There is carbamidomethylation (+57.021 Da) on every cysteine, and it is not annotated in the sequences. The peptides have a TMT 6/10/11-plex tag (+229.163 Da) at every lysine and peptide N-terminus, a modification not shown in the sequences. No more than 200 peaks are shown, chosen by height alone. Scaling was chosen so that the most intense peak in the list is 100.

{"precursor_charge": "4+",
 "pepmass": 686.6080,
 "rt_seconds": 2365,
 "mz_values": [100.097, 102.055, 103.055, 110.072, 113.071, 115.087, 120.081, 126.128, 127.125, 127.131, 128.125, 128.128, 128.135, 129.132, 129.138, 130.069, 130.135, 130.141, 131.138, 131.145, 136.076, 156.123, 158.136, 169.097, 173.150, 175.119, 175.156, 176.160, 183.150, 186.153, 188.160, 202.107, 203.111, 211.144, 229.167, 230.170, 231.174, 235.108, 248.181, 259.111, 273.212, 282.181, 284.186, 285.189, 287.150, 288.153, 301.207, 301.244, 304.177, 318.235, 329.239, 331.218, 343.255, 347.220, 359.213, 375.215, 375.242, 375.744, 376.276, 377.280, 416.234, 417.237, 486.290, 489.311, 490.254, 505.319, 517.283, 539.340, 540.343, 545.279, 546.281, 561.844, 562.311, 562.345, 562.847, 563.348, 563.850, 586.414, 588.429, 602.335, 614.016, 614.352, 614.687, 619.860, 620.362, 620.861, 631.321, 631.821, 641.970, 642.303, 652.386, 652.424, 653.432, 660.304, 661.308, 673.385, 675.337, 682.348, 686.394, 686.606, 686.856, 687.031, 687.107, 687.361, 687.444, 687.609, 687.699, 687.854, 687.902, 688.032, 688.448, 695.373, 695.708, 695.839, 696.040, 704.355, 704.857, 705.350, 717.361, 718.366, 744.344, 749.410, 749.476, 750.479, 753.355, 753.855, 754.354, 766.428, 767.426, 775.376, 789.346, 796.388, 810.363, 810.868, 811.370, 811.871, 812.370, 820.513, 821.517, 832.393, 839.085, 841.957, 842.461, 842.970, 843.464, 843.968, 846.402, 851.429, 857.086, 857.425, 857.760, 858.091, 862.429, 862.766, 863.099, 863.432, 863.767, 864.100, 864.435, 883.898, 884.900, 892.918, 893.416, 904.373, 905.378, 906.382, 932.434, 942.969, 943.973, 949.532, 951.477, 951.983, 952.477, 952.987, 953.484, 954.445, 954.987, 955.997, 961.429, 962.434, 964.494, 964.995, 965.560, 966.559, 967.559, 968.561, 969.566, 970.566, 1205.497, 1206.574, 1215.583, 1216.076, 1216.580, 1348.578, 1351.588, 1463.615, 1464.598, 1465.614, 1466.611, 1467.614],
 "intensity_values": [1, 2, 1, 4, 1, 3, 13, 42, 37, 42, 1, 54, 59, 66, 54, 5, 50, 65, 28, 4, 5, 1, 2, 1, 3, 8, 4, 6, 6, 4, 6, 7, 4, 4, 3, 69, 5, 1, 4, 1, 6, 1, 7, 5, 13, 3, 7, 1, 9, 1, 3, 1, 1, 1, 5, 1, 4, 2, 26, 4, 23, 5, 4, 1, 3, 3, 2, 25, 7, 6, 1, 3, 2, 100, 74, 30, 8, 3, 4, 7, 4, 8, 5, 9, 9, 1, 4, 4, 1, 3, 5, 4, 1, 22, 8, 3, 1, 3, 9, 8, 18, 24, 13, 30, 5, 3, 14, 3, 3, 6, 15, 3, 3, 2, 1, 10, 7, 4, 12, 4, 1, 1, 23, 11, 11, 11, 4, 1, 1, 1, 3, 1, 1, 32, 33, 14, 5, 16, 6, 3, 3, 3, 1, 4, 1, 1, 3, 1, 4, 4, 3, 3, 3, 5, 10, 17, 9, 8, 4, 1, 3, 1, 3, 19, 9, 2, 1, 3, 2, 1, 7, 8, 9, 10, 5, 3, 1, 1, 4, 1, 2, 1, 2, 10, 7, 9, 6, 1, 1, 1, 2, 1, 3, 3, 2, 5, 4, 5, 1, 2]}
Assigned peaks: imm(E) 102.055 | imm(F) 120.081 | reporter 126.128 | reporter 127.125 | reporter 127.131 | reporter 128.125 | reporter 128.128 | reporter 128.135 | reporter 129.132 | reporter 129.138 | reporter 130.135 | reporter 130.141 | reporter 131.138 | reporter 131.145 | imm(Y) 136.076 | int. AP 169.097 | int. PL-CO 183.150 | int. PL 211.144 | whole tag 230.170 | whole tag iso1 231.174 | a1 273.212 | int. APL 282.181 | b1 301.207 | int. FR 304.177 | int. FRA 375.215 | y4²⁺ 375.242 | y4²⁺ iso1 375.744 | y1 376.276 | y1 iso1 377.280 | b2 416.234 | b2 iso1 417.237 | a3 517.283 | y2 539.340 | y2 iso1 540.343 | b3 545.279 | b3 iso1 546.281 | y7²⁺ 562.345 | y7²⁺ iso1 562.847 | y7²⁺ iso2 563.348 | y7²⁺ iso3 563.850 | int. EDK 602.335 | y11³⁺ 614.016 | y11³⁺ iso1 614.352 | y11³⁺ iso2 614.687 | y8²⁺ 619.860 | y8²⁺ iso1 620.362 | y8²⁺ iso2 620.861 | b7²⁺ 631.321 | b7²⁺ iso1 631.821 | b12³⁺ 641.970 | b12³⁺ iso1 642.303 | y3 652.424 | y3 iso1 653.432 | b4 660.304 | b4 iso1 661.308 | p-NH3⁴⁺ 682.348 | p⁴⁺ 686.606 | p⁴⁺ iso1 686.856 | p⁴⁺ iso2 687.107 | p⁴⁺ iso3 687.361 | y13³⁺ 695.373 | y13³⁺ iso1 695.708 | b8²⁺ 695.839 | y13³⁺ iso2 696.040 | int. DEDK 717.361 | int. DEDK iso1 718.366 | b9-H2O²⁺ 744.344 | y4 749.476 | y4 iso1 750.479 | b9²⁺ 753.355 | b9²⁺ iso1 753.855 | b9²⁺ iso2 754.354 | b5 789.346 | b10²⁺ 810.868 | b10²⁺ iso1 811.370 | b10²⁺ iso2 811.871 | b10²⁺ iso3 812.370 | y5 820.513 | y5 iso1 821.517 | b6 904.373 | b6 iso1 905.378 | b6 iso2 906.382
Best candidate: ADEDEDKEDDFRAPLYK
Chance of being right: 0.99
Modifications: only the fixed ones | Formula: C112[13C]12H190N25[15N]3O41 | Matched intensity: 73% | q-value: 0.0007 | Taxon: Mus musculus | Order not fixed by the main ion series: F11-R12

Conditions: Sample species: Mus musculus. Conditions of this sample: strain: C57BL/6 background; material: tibialis anterior muscle; health: mixed: healthy and Duchenne muscular dystrophy models; multiplexed genotypes: wild type, mdx, mdx52 (3 mice each); fraction: IEF fraction 21. Digestion of the proteins employed trypsin. Fragment spectra were generated by HCD and measured on Q Exactive.